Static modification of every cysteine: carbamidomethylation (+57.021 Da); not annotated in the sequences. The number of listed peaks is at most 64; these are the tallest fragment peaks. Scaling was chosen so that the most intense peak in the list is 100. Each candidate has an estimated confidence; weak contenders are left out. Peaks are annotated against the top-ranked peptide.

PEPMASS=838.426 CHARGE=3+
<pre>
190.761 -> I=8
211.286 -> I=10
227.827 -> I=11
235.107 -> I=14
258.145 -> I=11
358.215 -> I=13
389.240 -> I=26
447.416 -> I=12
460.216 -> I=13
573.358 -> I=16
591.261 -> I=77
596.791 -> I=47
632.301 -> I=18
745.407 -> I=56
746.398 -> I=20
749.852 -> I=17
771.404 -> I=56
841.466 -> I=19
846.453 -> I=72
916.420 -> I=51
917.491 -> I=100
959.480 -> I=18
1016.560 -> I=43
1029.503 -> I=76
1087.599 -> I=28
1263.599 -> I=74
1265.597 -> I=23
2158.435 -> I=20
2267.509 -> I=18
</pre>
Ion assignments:
389.240 y3 +LEK
573.358 y5 +AL
745.407 y7 +GD
846.453 y8 +T
917.491 y9 +A
1016.560 y10 +V
1087.599 y11 +A
460.216 b4
591.261 b5 +M
916.420 b8 +PLD
1029.503 b9 +L
1263.599 b11 +YA
258.145 y2-H2O
235.107 int. SF
Peptide: PSFQMPLDLYAYAVATGDALLEK
Conf.: 0.99
Molecular formula: C116H177N25O35S
Calculated monoisotopic mass: 2512.2560 Da
Cleavages seen: 12 of 22
Protein: Galectin-3-binding protein (LGALS3BP, Q08380)
Organism: Homo sapiens

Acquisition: The sample was prepared from Homo sapiens. Sample conditions: strain: OVCAR433; material: exosomes from cell culture; health: epithelial ovarian cancer; method: Q Exactive LC-MS/MS. How were the ions fragmented? By HCD.